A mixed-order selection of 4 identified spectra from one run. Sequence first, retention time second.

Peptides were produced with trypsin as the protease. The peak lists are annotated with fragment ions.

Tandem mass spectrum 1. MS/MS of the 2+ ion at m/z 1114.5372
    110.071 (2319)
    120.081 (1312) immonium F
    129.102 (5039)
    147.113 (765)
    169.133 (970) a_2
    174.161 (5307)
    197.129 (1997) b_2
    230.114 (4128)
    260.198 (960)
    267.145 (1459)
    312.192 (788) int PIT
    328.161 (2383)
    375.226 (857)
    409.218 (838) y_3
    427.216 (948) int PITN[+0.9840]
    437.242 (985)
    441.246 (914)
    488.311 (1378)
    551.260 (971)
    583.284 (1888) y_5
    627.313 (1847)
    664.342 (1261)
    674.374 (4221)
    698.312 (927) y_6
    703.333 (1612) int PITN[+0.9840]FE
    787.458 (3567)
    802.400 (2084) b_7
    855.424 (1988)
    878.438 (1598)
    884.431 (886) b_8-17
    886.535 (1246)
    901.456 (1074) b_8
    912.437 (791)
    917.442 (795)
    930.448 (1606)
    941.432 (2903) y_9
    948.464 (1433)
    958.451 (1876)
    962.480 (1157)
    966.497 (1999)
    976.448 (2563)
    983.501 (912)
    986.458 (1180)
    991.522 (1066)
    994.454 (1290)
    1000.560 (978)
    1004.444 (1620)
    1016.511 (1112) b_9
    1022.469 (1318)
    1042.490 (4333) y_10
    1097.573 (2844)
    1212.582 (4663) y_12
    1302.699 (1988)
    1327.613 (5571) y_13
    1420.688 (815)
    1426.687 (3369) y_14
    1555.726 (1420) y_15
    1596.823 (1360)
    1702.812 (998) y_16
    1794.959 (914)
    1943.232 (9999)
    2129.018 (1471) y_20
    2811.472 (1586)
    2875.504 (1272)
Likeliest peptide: VPITN[+0.9840]FEVDGLTGSVDSSAYR
Confidence in the match: strong, 95%
Recorded at 54.4 min

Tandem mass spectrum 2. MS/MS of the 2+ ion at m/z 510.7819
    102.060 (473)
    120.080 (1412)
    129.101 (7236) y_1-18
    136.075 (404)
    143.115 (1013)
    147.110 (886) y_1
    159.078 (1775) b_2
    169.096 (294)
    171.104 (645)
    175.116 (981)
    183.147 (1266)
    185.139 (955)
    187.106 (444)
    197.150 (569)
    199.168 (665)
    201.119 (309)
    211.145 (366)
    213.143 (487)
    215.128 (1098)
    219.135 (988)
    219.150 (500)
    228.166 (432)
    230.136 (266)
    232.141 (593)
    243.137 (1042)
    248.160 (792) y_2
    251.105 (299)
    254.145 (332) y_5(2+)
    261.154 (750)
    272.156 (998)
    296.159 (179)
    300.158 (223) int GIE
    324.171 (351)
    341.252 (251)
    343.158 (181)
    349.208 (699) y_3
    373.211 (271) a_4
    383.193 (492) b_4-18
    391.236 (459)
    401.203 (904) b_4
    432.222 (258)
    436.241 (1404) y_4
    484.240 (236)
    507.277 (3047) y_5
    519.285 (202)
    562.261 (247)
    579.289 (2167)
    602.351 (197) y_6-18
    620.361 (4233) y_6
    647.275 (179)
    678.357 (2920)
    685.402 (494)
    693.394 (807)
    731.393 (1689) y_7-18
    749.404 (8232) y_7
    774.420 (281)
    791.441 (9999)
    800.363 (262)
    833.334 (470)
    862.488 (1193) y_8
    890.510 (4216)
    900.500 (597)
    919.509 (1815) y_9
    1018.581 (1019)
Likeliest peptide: TGIEIASTTK
Confidence in the match: very strong, 99%
Recorded at 10.4 min

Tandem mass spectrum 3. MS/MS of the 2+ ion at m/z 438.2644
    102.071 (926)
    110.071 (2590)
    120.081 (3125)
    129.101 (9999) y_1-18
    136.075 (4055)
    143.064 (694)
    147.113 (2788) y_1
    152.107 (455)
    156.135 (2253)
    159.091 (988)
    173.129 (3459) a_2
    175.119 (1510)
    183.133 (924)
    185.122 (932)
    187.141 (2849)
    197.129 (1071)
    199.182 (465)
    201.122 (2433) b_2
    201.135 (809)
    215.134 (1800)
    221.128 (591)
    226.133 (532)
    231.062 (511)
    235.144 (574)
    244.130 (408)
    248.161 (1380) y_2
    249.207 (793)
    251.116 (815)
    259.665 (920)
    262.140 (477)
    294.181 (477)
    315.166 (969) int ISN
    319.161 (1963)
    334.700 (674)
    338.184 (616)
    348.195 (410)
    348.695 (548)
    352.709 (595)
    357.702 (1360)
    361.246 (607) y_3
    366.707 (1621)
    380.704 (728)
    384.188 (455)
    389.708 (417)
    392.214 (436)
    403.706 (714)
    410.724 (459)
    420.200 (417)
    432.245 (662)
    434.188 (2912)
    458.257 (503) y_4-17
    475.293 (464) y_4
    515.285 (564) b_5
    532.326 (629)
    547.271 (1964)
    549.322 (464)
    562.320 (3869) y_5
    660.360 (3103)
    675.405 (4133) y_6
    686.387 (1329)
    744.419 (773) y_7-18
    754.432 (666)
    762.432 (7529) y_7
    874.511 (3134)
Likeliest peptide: LSISNLTK
Confidence in the match: very strong, 99%
Recorded at 24.7 min

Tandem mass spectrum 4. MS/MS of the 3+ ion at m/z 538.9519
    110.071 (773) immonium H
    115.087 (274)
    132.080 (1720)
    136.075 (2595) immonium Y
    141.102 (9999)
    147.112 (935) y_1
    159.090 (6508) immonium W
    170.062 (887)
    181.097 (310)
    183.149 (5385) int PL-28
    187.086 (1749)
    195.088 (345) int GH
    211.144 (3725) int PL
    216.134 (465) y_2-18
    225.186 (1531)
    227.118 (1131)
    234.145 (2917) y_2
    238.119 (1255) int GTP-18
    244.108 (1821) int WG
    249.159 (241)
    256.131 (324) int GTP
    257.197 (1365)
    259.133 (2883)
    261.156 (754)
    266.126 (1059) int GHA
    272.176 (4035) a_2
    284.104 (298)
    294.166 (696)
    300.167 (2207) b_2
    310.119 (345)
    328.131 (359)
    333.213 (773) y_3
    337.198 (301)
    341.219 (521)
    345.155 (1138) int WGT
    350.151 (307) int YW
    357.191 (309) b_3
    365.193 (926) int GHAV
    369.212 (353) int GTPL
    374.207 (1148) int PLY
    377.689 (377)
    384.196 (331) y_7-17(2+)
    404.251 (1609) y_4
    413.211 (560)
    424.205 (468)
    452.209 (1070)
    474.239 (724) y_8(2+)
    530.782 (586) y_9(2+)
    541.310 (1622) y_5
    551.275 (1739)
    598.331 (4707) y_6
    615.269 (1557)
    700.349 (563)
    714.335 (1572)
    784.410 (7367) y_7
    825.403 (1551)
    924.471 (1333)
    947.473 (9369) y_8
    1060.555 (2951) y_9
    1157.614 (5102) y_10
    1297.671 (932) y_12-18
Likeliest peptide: IWGTPLYWGHAVSK
Confidence in the match: very strong, 99%
Recorded at 44.4 min